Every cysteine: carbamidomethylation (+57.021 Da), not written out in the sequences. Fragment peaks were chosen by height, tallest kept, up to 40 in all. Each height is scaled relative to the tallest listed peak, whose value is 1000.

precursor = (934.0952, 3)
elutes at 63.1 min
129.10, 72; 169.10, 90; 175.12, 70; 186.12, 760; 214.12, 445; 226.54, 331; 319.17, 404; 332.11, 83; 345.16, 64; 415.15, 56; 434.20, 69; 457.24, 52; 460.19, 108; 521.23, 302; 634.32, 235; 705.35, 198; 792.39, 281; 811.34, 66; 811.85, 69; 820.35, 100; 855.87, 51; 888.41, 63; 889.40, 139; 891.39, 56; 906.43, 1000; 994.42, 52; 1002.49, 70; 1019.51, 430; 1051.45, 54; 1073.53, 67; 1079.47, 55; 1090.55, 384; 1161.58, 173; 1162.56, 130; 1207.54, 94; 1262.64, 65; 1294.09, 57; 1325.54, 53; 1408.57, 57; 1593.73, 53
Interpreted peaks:
m/z 175.12: y1
m/z 319.17: y3
m/z 434.20: y4
m/z 521.23: y5
m/z 634.32: y6
m/z 705.35: y7
m/z 792.39: y8
m/z 906.43: y9
m/z 1019.51: y10
m/z 1090.55: y11
m/z 1161.58: y12
m/z 1262.64: y13
m/z 1593.73: y16
m/z 1294.09: y26++
m/z 214.12: b2
m/z 345.16: b3
m/z 460.19: b4
m/z 1051.45: b10
m/z 1207.54: b12
m/z 820.35: b16++
m/z 855.87: b17++
m/z 891.39: b18++
m/z 888.41: y9-H2O
m/z 889.40: y9-NH3
m/z 1002.49: y10-NH3
m/z 1073.53: y11-NH3
m/z 811.34: b16-H2O++
m/z 186.12: a2
m/z 332.11: int TDD
Ranked matches:
#1 NVMDYGAKGDGVTDDTAAINSAISDGSR | 0.99
PTMs: none | Elemental formula: C113H182N34O47S | Monoisotopic mass: 2799.2617 Da | Precursor error: +0.7 ppm | Share of listed intensity explained: 85% | From protein: Rhamnogalacturonase A/B/Epimerase-like pectate lyase domain-containing protein (FOMPIDRAFT_38604, S8G2E8) | Protein positions: 67-94

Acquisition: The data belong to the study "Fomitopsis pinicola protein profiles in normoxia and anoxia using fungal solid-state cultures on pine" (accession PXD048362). Derived from Fomitopsis pinicola. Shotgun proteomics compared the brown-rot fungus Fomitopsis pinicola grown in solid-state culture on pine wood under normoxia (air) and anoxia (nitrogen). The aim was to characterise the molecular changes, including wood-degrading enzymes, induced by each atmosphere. The proteins were cleaved with trypsin. Instrument of acquisition: Orbitrap Exploris 480.